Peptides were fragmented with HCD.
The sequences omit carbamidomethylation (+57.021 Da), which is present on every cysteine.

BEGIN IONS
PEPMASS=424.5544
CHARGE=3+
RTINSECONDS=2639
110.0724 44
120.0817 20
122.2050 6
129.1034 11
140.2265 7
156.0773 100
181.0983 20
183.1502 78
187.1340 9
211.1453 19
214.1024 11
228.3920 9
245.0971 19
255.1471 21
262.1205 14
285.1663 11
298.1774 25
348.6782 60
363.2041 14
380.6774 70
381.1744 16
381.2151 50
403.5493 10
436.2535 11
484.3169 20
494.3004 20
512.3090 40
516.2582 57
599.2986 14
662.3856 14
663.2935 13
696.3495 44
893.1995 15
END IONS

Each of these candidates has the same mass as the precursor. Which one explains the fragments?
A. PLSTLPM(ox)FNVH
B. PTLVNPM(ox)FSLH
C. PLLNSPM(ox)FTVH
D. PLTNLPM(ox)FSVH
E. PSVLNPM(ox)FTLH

A, peptide PLSTLPM(ox)FNVH.

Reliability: almost certain, 99%
Fragment ions: y1 at 156.0773, y2 at 255.1471, y4 at 516.2582, y5 at 663.2935, y6^2+ at 380.6774, b2 at 211.1453, b3 at 298.1774, b5 at 512.3090, y5-64 at 599.2986, y6-64 at 696.3495, y6-64^2+ at 348.6782, b4-18 at 381.2151, b5-18 at 494.3004, a2 at 183.1502, a5 at 484.3169, internal PM(ox) at 245.0971, internal FN at 262.1205, imm(H) at 110.0724, imm(F) at 120.0817